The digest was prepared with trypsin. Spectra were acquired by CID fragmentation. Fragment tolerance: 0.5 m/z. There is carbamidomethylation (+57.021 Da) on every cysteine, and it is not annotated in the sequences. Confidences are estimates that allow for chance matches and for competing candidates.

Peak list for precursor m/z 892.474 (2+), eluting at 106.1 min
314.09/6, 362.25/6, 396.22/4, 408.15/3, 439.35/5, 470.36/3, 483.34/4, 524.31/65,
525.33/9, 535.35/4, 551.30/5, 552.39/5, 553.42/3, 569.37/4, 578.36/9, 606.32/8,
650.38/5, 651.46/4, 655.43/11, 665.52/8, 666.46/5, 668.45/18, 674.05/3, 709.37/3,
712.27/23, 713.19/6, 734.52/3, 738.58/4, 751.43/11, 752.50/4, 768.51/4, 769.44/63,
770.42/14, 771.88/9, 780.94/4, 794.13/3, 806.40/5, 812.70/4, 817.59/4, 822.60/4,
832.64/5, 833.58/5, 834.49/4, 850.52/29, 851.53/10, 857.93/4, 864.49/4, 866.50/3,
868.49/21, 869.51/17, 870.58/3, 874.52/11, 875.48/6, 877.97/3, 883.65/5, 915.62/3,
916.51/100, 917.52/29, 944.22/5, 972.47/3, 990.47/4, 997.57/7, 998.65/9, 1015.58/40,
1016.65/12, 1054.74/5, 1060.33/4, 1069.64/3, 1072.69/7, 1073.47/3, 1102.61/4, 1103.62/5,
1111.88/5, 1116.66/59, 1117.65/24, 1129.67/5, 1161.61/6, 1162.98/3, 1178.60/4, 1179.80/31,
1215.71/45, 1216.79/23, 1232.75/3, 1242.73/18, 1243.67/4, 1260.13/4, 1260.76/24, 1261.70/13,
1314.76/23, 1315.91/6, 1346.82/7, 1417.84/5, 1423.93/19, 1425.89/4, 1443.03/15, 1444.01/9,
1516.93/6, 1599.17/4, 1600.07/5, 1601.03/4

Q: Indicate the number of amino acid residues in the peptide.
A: Number of residues: 17.

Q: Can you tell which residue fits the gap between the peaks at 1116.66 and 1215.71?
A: A difference of 99.05 is observed; it matches valine (V), residue mass 99.07.

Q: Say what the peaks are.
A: 524.31 [y4], 655.43 [y5], 712.27 [y6], 916.51 [y8], 1015.58 [y9], 1116.66 [y10], 1215.71 [y11], 1314.76 [y12], 470.36 [b5], 569.37 [b6], 668.45 [b7], 868.49 [b9], 1072.69 [b11], 1129.67 [b12], 1260.76 [b13], 1425.89 [y13-NH3], 551.30 [b6-H2O], 552.39 [b6-NH3], 650.38 [b7-H2O], 850.52 [b9-H2O], 998.65 [b10-NH3], 1242.73 [b13-H2O], 751.43 [b8-H2O or y7-H2O], 769.44 [y7 or b8], 883.65 [p-H2O^2+], 525.33 [y4 M+1], 713.19 [y6 M+1], 917.52 [y8 M+1], 1016.65 [y9 M+1], 1117.65 [y10 M+1], 1216.79 [y11 M+1], 1261.70 [b13 M+1], 1315.91 [y12 M+1]

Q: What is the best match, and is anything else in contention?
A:
1) GQGVQVVTVFGGMPIER(+10), probability 0.99

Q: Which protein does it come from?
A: DEAD-box ATP-dependent RNA helicase CshA (cshA, Q99SH6), residues 95 to 111.

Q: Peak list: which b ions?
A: b5, b6, b7, b9, b11, b12 and b13.

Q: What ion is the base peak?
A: The ion at m/z 916.51 is y8, corresponding to the last 8 residues (FGGMPIER), charge 1+.

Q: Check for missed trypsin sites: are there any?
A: None were missed.